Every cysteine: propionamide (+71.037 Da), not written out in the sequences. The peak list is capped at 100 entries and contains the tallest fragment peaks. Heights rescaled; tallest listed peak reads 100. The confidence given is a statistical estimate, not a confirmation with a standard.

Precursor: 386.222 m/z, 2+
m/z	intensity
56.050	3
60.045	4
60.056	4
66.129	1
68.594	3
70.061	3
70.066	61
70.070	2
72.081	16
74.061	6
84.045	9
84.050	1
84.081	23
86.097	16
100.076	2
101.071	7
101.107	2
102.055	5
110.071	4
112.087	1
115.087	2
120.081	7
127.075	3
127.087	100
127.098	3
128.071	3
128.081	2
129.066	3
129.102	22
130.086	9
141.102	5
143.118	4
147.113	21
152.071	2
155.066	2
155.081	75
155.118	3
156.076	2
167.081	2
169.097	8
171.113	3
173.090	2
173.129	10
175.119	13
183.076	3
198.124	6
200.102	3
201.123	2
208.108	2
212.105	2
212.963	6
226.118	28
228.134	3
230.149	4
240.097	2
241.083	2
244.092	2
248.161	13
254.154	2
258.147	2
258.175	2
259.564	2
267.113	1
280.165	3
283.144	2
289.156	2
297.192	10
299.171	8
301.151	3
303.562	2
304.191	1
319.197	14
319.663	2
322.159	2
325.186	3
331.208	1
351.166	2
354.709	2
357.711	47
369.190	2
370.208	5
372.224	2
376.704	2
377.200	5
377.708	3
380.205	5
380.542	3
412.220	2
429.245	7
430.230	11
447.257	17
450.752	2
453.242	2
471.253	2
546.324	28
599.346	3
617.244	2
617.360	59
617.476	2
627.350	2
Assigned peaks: y1 +K = 147.113 | y2 +T = 248.161 | y3 +A = 319.197 | y4 +Q = 447.257 | y5 +V = 546.324 | y6 +A = 617.360 | y7^2 +P = 357.711 | b2 +GP = 155.081 | b3 +A = 226.118 | b4 +V = 325.186 | b5 +Q = 453.242 | y1-H2O = 129.102 | y1-NH3 = 130.086 | y2-H2O = 230.149 | y4-H2O = 429.245 | y4-NH3 = 430.230 | y6-H2O = 599.346 | b3-H2O = 208.108 | a2 = 127.087 | a3 = 198.124 | a4 = 297.192 | prec-NH3^2 = 377.708 | int. PA-CO = 141.102 | int. AV-CO = 143.118 | int. PA = 169.097 | int. AV = 171.113 | int. AT = 173.090 | int. QA = 200.102 | int. VQ = 228.134 | int. AVQ = 299.171 | int. QAT = 301.151 | int. AVQA = 370.208 | P immonium = 70.066 | V immonium = 72.081 | T immonium = 74.061 | Q-NH3 immonium = 84.045 | K-NH3 immonium = 84.081 | Q immonium = 101.071 | K immonium = 101.107
Call: GPAVQATK
Estimated confidence: almost certain, 99%
Mods: none | Elemental formula: C33H58N10O11 | Monoisotopic mass: 770.4287 Da | Share of listed intensity explained: 78% | Cleavages seen: 7 of 7 | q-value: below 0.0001 | Measured neutral mass: 770.429 Da | Residues the ladder does not order: none

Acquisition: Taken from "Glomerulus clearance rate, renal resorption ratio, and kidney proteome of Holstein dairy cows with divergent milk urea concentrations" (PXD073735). organism=Bos taurus. The sample: strain: German Holstein; material: kidney cortex and medulla; medium: total mixed ration, 15% crude protein. Enzyme: trypsin. Tandem mass spectra were obtained on Q Exactive HF.